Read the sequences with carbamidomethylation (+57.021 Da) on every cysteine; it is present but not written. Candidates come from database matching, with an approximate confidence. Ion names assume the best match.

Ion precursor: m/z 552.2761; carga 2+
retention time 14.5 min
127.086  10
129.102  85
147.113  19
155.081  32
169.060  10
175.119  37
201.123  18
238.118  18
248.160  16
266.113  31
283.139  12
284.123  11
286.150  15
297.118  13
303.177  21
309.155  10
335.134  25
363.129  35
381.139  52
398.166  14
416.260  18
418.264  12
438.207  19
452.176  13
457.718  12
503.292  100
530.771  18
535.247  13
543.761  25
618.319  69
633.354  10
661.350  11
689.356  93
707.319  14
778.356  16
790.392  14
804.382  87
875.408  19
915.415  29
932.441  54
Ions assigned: y_1 175.119, y_2 303.177, y_3 416.260, y_4 503.292, y_5 618.319, y_6 689.356, y_7 804.382, y_8 932.441, y_2-NH3 286.150, y_8-NH3 915.415, y_8-H2O 2+ 457.718, b_2-NH3 283.139, b_3-NH3 398.166, precursor-NH3 2+ 543.761, int(SL) 201.123
Shortlist:
#1 [Carbamyl]-KQDADSLQR [near certain]
Modified residues: carbamylation on the N-terminus | Molecular formula: C43H74N16O18 | Calculated monoisotopic mass: 1102.5367 Da | Share of listed intensity explained: 53% | Backbone bonds with an ion: 8 of 8 | Protein match: Farnesyl pyrophosphate synthase (FDPS, P14324) | Position in protein: 142-150 | Organism: Homo sapiens | Neutral mass: 1102.538 Da | Order taken from the database: none

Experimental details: The sample originates from Homo sapiens. The protein sample was treated with trypsin for digestion. Dissociation method: HCD.